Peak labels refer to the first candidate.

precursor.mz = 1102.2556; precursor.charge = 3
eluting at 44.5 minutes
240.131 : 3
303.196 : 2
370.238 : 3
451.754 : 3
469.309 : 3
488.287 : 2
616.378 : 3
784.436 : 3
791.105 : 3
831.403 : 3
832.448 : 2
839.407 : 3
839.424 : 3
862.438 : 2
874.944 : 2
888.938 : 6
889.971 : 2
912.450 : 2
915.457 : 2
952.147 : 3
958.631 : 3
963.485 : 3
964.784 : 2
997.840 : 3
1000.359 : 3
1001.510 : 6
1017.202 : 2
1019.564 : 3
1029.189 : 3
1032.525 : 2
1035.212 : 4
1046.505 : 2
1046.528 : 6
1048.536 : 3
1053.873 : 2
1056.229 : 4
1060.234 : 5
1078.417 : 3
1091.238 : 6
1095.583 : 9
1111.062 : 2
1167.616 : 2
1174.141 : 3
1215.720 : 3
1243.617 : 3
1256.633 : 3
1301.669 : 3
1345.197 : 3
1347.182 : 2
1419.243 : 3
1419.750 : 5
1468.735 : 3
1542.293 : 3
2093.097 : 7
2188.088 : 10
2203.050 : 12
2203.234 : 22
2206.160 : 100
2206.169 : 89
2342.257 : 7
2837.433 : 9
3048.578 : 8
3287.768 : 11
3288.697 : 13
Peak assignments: 2342.257 y22, 1301.669 y24²⁺ +EM, 3048.578 y28, 370.238 b3 +KQL, 469.309 b4 +V, 616.378 b5 +F, 832.448 b7 +SE, 963.485 b8 +M, 839.407 b15²⁺, 888.938 b16²⁺ +V, 1345.197 b24²⁺, 240.131 b2-NH3, 1542.293 b28-H2O²⁺
What it could be: {"KQLVFSEMGAYATHNVSNIKLENNSIIVGK": "90%"}
Theoretical neutral mass: 3303.7285 Da
Mass error: +5.0 ppm
Share of listed intensity explained: 11%
Protein's organism: Chryseobacterium nematophagum

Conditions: The sample was prepared from Chryseobacterium nematophagum. Protease for the digest: trypsin. Measurements were performed with timsTOF HT as the instrument.